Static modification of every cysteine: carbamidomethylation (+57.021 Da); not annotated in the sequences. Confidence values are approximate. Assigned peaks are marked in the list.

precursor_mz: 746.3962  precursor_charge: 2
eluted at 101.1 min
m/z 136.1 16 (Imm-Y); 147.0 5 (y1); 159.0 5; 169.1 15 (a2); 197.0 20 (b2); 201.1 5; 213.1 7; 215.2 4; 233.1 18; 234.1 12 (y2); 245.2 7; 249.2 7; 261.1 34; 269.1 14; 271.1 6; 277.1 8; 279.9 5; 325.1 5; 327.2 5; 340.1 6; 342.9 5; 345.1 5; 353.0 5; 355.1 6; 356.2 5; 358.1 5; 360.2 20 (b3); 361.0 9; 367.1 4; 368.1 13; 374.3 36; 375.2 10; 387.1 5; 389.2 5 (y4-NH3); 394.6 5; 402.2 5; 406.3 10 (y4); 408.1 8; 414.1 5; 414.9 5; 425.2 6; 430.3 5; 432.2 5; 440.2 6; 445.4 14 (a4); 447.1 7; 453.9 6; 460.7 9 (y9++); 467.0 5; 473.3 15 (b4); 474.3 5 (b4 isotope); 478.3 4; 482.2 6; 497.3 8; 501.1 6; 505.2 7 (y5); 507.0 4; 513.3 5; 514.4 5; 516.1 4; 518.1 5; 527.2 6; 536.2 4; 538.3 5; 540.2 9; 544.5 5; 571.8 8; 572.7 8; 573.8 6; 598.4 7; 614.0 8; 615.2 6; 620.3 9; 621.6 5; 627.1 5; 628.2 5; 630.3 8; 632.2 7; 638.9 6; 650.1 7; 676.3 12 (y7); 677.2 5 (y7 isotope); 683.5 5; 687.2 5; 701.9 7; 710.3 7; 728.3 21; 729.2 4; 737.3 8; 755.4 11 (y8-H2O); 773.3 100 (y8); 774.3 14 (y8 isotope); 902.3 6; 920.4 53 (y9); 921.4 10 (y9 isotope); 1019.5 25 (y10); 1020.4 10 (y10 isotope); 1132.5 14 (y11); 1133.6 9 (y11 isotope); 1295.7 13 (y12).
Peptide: VPYIVFPGNVGDSK (prob. 0.99)
Modified residues: none | Elemental formula: C70H106N16O20 | Calculated monoisotopic mass: 1490.7769 Da | Precursor error: +0.6 ppm | Explained intensity: 44% | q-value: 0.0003 | Protein's organism: Solanum lycopersicum | Neutral mass: 1490.778 Da

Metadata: Sample species: Solanum lycopersicum. Plastoglobules isolated by sucrose gradient flotation, acetone precipitated, miST digestion with LysC/trypsin, SCX cleanup, nanoLC-MS/MS on Orbitrap Exploris 480. Recorded for this sample: strain: Micro-Tom; material: fruit plastoglobules. Proteolytic enzyme: trypsin. The data come from Orbitrap Exploris 480. Fragments were measured at unit resolution, so match them within 0.5 m/z.